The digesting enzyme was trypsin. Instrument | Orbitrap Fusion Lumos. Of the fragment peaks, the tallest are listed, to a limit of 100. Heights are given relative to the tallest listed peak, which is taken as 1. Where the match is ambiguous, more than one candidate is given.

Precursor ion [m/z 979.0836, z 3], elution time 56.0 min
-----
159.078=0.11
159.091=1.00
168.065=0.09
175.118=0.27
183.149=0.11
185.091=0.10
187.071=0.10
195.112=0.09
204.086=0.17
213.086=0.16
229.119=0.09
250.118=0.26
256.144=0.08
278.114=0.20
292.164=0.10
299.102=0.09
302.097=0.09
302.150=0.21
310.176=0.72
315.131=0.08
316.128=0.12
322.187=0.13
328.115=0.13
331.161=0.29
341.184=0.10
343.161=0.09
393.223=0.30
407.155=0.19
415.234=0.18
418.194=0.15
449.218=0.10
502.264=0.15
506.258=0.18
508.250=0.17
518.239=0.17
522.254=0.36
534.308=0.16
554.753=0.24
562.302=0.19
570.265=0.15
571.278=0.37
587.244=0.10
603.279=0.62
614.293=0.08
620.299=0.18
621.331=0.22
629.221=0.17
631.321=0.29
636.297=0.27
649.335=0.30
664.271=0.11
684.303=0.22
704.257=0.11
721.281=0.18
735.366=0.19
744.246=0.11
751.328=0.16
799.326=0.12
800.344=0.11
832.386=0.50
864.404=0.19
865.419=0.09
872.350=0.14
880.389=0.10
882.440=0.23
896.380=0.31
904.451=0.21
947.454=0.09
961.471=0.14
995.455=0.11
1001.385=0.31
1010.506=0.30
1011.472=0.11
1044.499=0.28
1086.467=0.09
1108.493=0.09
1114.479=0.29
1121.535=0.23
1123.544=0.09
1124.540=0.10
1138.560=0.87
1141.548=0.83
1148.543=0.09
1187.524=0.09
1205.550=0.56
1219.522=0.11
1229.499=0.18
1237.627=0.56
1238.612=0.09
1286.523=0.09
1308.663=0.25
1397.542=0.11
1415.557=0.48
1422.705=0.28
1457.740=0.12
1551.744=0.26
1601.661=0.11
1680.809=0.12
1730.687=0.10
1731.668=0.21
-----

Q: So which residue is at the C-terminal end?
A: Lysine, written K.

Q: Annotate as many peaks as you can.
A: [(310.176, "y2 +YK"), (522.254, "y4 +PD"), (636.297, "y5 +N"), (751.328, "y6 +D"), (864.404, "y7 +I"), (1108.493, "y9 +PM(ox)"), (554.753, "y9(2+)"), (1205.550, "y10 +P"), (603.279, "y10(2+)"), (341.184, "b3 +KPD"), (872.350, "b7"), (1001.385, "b8 +E"), (1114.479, "b9 +I"), (1229.499, "b10 +D"), (1286.523, "b11 +G"), (1415.557, "b12 +E"), (1601.661, "b13 +W"), (1730.687, "b14 +E"), (292.164, "y2-H2O"), (1044.499, "y9-CH4SO"), (1141.548, "y10-CH4SO"), (1187.524, "y10-H2O"), (571.278, "y10-CH4SO(2+)"), (1397.542, "b12-H2O"), (1086.467, "a9"), (302.097, "internal DGE"), (328.115, "internal PDD"), (343.161, "internal IDN"), (629.221, "internal PDDWD"), (684.303, "internal PPM(ox)IDN"), (744.246, "internal PDDWDD"), (159.091, "imm(W)")]

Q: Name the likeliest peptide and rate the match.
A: KPDDWDDEIDGEWEPPM(ox)IDNPDYK
Estimated probability: 98%